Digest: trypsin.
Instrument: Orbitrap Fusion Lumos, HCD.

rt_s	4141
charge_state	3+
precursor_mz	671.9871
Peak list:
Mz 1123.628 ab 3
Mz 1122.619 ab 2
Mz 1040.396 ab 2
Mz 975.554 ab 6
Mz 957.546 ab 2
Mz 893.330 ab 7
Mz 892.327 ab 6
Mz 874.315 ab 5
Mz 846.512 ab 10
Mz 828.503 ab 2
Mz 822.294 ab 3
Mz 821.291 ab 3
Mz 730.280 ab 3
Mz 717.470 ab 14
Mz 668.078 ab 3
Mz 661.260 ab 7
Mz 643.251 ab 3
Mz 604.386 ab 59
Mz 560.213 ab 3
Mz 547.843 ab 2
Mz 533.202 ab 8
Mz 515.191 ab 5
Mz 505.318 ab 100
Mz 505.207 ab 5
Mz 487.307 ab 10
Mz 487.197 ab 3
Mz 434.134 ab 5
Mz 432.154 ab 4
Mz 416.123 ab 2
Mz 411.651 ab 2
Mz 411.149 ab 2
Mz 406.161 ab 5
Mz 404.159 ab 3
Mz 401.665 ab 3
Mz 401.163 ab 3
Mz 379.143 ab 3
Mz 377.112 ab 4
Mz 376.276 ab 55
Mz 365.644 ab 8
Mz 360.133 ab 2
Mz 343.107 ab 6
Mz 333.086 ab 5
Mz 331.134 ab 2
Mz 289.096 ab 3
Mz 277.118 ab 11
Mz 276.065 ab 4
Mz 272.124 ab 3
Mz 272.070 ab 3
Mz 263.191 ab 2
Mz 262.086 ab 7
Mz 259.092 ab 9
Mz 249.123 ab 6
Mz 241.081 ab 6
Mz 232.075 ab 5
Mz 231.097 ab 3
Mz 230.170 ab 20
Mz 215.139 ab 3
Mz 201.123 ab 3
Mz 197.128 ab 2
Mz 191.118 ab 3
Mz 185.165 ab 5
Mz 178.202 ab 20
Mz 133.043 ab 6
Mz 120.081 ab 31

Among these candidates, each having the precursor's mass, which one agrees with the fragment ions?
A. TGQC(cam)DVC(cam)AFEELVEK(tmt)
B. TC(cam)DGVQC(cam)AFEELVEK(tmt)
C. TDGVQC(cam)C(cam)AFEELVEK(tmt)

Chosen: B (TC(cam)DGVQC(cam)AFEELVEK(tmt)). b and y ions matched in the spectrum: 10 for A, 14 for B and 10 for C.

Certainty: 99%
Labelled peaks:
  376.276 y1
  505.318 y2
  604.386 y3
  717.470 y4
  846.512 y5
  975.554 y6
  1122.619 y7
  262.086 b2
  377.112 b3
  434.134 b4
  533.202 b5
  661.260 b6
  821.291 b7
  892.327 b8
  487.307 y2-18
  828.503 y5-18
  957.546 y6-18
  416.123 b4-18
  515.191 b5-18
  643.251 b6-18
  874.315 b8-18
  505.207 a5
  231.097 EE-28 internal
  232.075 C(cam)A internal
  241.081 EE-18 internal
  249.123 FE-28 internal
  259.092 EE internal
  272.124 DGV internal
  276.065 C(cam)D internal
  277.118 FE internal
  289.096 QC(cam) internal
  333.086 C(cam)DG internal
  360.133 QC(cam)A internal
  379.143 C(cam)AF internal
  406.161 FEE internal
  432.154 C(cam)DGV internal
  120.081 immonium F
  133.043 immonium C(cam)
  230.170 whole tag
  893.330 b8 13C
  1123.628 y7 13C